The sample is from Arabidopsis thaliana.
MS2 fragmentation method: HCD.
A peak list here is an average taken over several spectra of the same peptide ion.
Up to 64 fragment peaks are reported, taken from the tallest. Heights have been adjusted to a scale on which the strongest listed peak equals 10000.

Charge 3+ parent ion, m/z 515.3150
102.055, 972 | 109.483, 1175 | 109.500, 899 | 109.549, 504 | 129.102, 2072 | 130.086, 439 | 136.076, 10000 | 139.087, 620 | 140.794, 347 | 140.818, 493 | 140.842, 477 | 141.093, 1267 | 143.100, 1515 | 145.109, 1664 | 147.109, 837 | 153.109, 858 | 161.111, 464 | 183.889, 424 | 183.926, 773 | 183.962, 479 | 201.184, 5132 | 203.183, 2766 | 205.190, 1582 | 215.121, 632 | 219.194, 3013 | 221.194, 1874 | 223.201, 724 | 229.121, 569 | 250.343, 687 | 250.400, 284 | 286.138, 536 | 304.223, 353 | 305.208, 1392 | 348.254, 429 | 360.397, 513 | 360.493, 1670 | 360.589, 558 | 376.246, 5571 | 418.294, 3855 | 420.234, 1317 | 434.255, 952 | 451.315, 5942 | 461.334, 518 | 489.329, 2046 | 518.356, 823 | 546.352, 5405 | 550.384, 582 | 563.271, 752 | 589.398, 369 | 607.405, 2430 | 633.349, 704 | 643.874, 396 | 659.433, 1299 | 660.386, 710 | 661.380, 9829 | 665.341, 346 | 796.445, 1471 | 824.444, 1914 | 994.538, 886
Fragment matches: y1 451.315, y2 550.384, y3 607.405, b1 376.246, b2 489.329, b3 546.352, b4 661.380, b5 824.444, b7 994.538, y3-H2O 589.398, a1 348.254, a2 461.334, a3 518.356, a5 796.445, int LGD 286.138, imm. Y 136.076, intact tag 305.208
Rank 1: [+304.2054]-ALGDYLGVK[+304.2054] (99%)
Monoisotopic mass: 1542.9231 Da; Matched intensity: 52%; Bond coverage: 8 of 8; Order not shown by the fragments: none